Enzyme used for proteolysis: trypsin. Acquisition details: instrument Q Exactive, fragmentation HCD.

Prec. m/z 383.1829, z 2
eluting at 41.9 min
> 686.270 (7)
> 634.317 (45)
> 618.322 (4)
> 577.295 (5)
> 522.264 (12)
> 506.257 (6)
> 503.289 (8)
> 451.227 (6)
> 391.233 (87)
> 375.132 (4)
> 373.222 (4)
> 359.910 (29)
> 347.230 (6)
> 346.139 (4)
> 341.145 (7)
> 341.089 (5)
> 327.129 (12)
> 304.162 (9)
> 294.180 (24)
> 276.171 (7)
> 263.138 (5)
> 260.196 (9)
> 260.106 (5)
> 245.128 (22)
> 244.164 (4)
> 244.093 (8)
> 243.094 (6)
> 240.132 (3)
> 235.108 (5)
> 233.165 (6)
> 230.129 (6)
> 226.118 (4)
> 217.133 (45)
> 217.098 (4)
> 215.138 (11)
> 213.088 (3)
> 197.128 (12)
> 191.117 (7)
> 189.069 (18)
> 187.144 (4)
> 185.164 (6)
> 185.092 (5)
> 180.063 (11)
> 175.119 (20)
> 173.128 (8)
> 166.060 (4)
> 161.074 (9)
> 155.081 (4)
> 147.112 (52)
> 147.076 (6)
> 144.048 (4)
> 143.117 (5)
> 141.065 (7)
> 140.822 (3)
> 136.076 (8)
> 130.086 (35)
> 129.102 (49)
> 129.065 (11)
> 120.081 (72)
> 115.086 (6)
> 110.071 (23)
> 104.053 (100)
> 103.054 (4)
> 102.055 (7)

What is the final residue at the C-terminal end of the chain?
Lysine, K.

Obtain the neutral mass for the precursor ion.
764.351 Da, found by subtracting 1.00728 from the m/z and multiplying the difference by 2.

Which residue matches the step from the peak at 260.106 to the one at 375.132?
The interval measures 115.026 and matches aspartate (D), residue mass 115.027.

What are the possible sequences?
MGADPFK, probability 99%

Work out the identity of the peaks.
147.11	y1+
294.18	y2+
391.23	y3+
506.26	y4+
577.30	y5+
634.32	y6+
189.07	b2+
260.11	b3+
375.13	b4+
129.10	y1-H2O+
130.09	y1-NH3+
276.17	y2-H2O+
373.22	y3-H2O+
161.07	a2+
129.07	int(GA)
185.09	int(DP-CO)
213.09	int(DP)
217.13	int(PF-CO)
244.09	int(GAD)
245.13	int(PF)
341.15	int(GADP)
104.05	immonium M
120.08	immonium F

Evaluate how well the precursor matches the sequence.
The theoretical value, m/z 383.1836, yields a relative error of -1.9 ppm.

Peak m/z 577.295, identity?
Ion y5+ is the peak at m/z 577.295: the last 5 residues (ADPFK), charge 1+.